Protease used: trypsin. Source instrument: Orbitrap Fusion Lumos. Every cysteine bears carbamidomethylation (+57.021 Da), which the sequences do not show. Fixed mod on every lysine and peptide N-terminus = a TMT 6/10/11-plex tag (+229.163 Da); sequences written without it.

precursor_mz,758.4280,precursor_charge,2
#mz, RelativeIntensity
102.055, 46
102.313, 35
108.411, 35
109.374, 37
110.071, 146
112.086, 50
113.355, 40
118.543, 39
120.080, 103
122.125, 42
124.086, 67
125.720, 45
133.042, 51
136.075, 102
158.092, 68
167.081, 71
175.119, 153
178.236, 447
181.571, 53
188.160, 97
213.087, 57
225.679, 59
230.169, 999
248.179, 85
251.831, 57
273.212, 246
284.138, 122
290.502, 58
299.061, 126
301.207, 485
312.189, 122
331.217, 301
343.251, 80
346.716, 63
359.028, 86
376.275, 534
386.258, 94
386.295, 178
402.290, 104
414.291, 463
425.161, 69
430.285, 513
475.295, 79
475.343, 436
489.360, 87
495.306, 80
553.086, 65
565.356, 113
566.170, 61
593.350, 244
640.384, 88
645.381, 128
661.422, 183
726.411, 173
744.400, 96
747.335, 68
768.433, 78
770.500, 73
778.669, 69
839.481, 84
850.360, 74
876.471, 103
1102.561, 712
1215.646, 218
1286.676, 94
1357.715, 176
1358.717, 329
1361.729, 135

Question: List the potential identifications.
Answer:
#1 ALPEQAFQGLGR (0.99)

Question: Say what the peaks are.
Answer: 102.055 is imm. E, 112.086 is imm. R-NH3, 120.080 is imm. F, 158.092 is y1-NH3, 175.119 is y1, 230.169 is cleaved tag, 273.212 is a1, 301.207 is b1, 386.295 is a2, 414.291 is b2, 640.384 is b4, 839.481 is b6, 876.471 is y8, 1102.561 is y10, 1215.646 is y11

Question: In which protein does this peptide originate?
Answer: Insulin like growth factor binding protein acid labile subunit (IGFALS, A0ABI7WBJ0), residues 543 to 554.